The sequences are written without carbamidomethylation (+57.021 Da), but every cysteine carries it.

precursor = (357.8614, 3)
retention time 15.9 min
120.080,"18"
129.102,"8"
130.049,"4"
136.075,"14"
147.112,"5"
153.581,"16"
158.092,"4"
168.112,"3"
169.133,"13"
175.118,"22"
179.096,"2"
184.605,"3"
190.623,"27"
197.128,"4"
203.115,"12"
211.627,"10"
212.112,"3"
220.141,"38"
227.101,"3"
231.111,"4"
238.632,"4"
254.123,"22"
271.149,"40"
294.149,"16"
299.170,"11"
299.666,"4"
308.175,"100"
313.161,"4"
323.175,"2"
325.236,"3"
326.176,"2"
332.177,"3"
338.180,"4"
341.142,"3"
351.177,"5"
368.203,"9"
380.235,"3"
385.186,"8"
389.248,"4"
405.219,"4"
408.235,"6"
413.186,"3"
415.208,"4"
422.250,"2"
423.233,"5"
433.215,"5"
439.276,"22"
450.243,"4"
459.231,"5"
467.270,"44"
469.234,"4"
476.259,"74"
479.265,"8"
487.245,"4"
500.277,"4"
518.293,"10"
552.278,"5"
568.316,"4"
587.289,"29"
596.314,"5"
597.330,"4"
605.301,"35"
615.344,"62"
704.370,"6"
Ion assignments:
175.12 y1 +R
476.26 y4 +FT(-18.01)A
238.63 y4^2+
605.30 y5 +E
704.37 y6 +V
479.27 y8^2+ +RP
271.15 b2 +NR
368.20 b3 +P
184.61 b3^2+
467.27 b4 +V
596.31 b5 +E
158.09 y1-17
459.23 y4-17
587.29 y5-18
294.15 y5-18^2+
254.12 b2-17
351.18 b3-17
450.24 b4-17
439.28 a4
568.32 a5
169.13 internal PV-28
197.13 internal PV
203.12 internal FT(-18.01)-28
231.11 internal FT(-18.01)
120.08 immonium F
Proposed peptides:
1) NRPVEFT(-18.01)AR (prob. 85%)
PTMs: dehydration on T7; Calculated monoisotopic mass: 1070.5621 Da; Share of listed intensity explained: 51%; Bond coverage: 6 of 8; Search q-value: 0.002; Observed mass: 1070.562 Da; Residues whose order the peaks leave open: F6-A8

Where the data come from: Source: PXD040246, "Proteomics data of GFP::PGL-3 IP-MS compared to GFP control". Biological source: Caenorhabditis elegans. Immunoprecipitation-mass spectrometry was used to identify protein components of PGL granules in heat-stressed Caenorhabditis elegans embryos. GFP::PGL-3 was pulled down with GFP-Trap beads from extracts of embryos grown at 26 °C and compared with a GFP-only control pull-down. Conditions of this sample: material: embryos; treatment: heat stress (26 °C); extract: GFP-Trap immunoprecipitation. Digestion enzyme: trypsin. Measured on Orbitrap Exploris 480 (HCD).